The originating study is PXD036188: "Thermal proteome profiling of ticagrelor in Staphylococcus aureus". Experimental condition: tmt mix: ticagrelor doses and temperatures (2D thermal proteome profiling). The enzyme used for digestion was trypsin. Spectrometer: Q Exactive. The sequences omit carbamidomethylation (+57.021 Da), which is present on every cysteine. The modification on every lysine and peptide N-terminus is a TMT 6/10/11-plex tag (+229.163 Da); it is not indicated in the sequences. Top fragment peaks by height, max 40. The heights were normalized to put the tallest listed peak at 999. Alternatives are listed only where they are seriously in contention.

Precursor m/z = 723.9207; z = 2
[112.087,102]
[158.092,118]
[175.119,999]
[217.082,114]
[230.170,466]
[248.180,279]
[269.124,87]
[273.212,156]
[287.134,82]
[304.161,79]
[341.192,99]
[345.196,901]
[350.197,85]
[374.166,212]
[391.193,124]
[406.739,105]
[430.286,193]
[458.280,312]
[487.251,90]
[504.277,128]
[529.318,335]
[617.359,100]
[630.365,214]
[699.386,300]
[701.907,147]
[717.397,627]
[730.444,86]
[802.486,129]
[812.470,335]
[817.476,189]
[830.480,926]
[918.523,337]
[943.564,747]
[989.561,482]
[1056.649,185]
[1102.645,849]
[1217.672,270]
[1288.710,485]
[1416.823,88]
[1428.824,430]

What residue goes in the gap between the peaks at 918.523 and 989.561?
The step is 71.038; alanine (A) has residue mass 71.037 and matches it.

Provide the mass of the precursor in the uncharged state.
1445.827 Da, from (m/z − 1.00728) × 2.

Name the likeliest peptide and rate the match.
DLATSLIISER [0.99]

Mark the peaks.
m/z 112.087: imm(R-NH3)
m/z 158.092: y1-NH3
m/z 175.119: y1
m/z 217.082: internal-SE
m/z 230.170: cleaved tag
m/z 287.134: y2-NH3
m/z 304.161: y2
m/z 345.196: b1
m/z 374.166: y3-NH3
m/z 391.193: y3
m/z 430.286: a2
m/z 458.280: b2
m/z 487.251: y4-NH3
m/z 504.277: y4
m/z 529.318: b3
m/z 617.359: y5
m/z 630.365: b4
m/z 699.386: b5-H2O
m/z 717.397: b5
m/z 730.444: y6
m/z 802.486: a6
m/z 812.470: b6-H2O
m/z 817.476: y7
m/z 830.480: b6
m/z 918.523: y8
m/z 943.564: b7
m/z 989.561: y9
m/z 1056.649: b8
m/z 1102.645: y10

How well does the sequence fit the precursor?
The calculated m/z comes out at 723.9219, for an error of -1.7 ppm.

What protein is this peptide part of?
Large ribosomal subunit protein bL17 (rplQ, Q99S46), residues 19 to 29.